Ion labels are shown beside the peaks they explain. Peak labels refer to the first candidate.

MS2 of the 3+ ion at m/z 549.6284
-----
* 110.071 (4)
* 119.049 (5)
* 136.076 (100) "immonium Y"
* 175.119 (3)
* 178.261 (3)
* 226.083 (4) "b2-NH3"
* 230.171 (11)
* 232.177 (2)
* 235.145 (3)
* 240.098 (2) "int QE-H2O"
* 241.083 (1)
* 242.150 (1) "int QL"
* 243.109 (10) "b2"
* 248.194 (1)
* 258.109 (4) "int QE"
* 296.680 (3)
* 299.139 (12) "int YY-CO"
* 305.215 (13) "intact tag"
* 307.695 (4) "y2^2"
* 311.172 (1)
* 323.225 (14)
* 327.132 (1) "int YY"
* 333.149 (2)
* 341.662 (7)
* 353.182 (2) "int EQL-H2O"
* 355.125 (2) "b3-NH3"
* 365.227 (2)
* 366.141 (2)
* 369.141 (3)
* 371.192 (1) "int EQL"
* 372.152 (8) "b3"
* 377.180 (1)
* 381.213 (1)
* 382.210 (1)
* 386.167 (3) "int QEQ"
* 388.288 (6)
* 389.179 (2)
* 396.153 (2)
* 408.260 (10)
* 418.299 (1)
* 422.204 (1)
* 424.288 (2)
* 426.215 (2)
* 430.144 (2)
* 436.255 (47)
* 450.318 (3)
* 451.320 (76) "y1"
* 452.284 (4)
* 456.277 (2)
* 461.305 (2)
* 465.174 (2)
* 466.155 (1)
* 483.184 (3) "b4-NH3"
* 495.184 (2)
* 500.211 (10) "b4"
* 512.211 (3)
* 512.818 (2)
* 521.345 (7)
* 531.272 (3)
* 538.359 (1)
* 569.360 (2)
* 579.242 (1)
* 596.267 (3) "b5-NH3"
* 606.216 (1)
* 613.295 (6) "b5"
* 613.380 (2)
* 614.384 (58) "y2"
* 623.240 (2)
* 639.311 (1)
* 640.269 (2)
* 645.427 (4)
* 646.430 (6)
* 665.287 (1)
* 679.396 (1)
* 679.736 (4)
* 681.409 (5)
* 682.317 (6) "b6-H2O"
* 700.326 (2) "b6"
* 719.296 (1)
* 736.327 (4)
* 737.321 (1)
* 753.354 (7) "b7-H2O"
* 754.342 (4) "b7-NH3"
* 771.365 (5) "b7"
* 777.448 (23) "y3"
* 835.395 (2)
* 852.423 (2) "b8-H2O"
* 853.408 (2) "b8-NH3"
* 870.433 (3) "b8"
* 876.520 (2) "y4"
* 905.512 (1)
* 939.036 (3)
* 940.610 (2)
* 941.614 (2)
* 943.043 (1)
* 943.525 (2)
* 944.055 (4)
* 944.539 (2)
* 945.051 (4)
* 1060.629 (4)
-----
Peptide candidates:
1. NQEQLSAVYYK[+304.2071] 99%
PTMs: a TMTpro tag on K11; Precursor mass error: -0.2 ppm; Matched intensity: 61%; Cleavages seen: 9 of 10; Order not shown by the fragments: N1-Q2

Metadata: Sampled organism(s): Mus musculus. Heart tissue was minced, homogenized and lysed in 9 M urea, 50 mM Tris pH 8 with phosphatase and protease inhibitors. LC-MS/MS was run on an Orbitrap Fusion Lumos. Recorded for this sample: material: heart. Protease for the digest: trypsin. Spectra were acquired by HCD fragmentation; the instrument was Orbitrap Fusion Lumos.